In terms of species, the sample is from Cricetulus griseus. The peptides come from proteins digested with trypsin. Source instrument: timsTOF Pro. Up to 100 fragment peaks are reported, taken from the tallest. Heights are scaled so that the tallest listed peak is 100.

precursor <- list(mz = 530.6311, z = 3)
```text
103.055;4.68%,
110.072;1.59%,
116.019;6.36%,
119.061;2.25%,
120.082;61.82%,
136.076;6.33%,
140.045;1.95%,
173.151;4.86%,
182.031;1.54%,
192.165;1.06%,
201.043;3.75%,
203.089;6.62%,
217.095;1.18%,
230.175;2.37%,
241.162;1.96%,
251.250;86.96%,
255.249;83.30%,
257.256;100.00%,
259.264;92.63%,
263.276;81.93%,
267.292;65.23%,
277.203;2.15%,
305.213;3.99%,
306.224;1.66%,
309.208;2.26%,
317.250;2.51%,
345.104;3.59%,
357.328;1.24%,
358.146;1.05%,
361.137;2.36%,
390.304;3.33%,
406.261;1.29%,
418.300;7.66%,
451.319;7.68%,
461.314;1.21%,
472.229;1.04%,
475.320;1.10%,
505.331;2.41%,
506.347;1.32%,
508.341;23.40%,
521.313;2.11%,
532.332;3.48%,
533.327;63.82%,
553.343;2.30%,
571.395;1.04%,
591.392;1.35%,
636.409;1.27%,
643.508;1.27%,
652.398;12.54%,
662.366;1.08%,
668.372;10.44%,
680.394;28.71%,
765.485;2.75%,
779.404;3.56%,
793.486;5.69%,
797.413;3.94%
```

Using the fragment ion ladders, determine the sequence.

Precursor at m/z 530.6311 and 3+, hence neutral mass 1588.871 Da.

y ions: C-terminus first, starting mass water plus a proton (19.018):
y1 451.319: +432.301 = K(+304.21)
y2 508.341: +57.022 = G
y3 668.372: +160.031 = C(+57.02)
y4 797.413: +129.041 = E
Beyond the last y ion, up to the whole peptide (MH+): 792.47 = an unresolved gap

The b series goes from the N-terminus, and its starting value is a proton (1.007):
b1 418.300: +417.293 = L/I with the terminal +304.21
b2 533.327: +115.027 = D
b3 680.394: +147.067 = F
b4 793.486: +113.092 = L/I

Peptide match [TMTpro]-IDFLEC[Carbamidomethyl]GK[TMTpro]; calc. mass 1588.878 Da. Note that the steps do not separate L from I.

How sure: 0.99
Matched peaks:
| m/z | ion |
|---|---|
| 533.327 | b2 |
| 120.082 | Imm-F |
| 680.394 | b3 |
| 508.341 | y2 |
| 652.398 | a3 |
| 668.372 | y3 |
| 451.319 | y1 |
| 418.300 | b1 |
| 793.486 | b4 |
| 305.213 | whole tag |
| 797.413 | y4 |
| 779.404 | y4-H2O |
| 390.304 | a1 |
| 765.485 | a4 |
| 505.331 | a2 |